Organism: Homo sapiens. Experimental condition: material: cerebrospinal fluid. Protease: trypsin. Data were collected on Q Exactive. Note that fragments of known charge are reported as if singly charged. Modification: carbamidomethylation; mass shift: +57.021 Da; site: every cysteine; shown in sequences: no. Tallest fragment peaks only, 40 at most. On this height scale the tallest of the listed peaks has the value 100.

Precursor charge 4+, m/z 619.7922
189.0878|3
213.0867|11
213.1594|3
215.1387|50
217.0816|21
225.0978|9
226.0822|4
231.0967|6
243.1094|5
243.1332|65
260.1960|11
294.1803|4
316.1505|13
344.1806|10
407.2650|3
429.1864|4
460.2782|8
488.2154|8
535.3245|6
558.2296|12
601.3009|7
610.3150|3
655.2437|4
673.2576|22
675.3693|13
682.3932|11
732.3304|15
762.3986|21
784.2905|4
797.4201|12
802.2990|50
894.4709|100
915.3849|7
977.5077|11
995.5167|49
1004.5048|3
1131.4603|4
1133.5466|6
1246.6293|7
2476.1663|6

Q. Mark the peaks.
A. 260.1960 = y2; 460.2782 = y4; 675.3693 = y6; 762.3986 = y7; 1004.5048 = y9; 1133.5466 = y10; 1246.6293 = y11; 225.0978 = b2; 429.1864 = b4; 558.2296 = b5; 673.2576 = b6; 802.2990 = b7; 915.3849 = b8; 1131.4603 = b10; 655.2437 = b6-H2O; 784.2905 = b7-H2O; 316.1505 = int(SEV)

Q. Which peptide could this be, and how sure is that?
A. HSGFEDELSEVLENQSSQAELK
Match confidence: confident

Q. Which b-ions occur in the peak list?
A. b2, b4, b5, b6, b7, b8 and b10.

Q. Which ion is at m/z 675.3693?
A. The identity of the m/z 675.3693 peak is y6: the last 6 residues (SQAELK), charge 1+.